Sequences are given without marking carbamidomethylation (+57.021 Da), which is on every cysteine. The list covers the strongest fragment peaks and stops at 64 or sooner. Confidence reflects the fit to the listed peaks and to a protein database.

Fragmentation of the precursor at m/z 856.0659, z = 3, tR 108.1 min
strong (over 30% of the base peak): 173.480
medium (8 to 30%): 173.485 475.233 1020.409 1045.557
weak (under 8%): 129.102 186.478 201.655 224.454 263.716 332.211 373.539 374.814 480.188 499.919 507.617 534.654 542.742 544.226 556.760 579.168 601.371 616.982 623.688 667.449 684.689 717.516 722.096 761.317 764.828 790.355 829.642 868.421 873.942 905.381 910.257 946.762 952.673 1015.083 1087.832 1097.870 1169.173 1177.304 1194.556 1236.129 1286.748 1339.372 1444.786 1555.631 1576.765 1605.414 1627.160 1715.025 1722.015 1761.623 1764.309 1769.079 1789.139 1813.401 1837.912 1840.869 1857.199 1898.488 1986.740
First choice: KYPVISIEDPFEQDDWEPCAK - good, 90%
Mods: only the fixed ones; Calculated mass: 2565.1734 Da; Error: +1.0 ppm; Share of listed intensity explained: 17%; Cleavages seen: 6 of 20; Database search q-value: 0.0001; Measured neutral mass: 2565.176 Da; Residues the ladder does not order: K1-I5, S6-D9, P10-Q13, W16-E17, P18-K21
Fragment annotation:
mz,ion
475.233,y4
1045.557,b9
1020.409,y8
790.355,y6
129.102,y1-H2O
601.371,b5
761.317,y12^2
905.381,y7

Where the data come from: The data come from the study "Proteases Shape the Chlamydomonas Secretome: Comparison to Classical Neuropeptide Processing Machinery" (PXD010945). The sample analysed here came from Chlamydomonas reinhardtii. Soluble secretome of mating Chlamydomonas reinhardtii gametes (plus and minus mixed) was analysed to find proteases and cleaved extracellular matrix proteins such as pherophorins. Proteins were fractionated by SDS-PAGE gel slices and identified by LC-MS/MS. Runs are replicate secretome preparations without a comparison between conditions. The sample: material: soluble secretome of mating gametes; extract: SDS-PAGE gel slice, tryptic digest. The enzyme used for digestion was trypsin. Peptides were fragmented with HCD and the spectra were recorded on Orbitrap Fusion.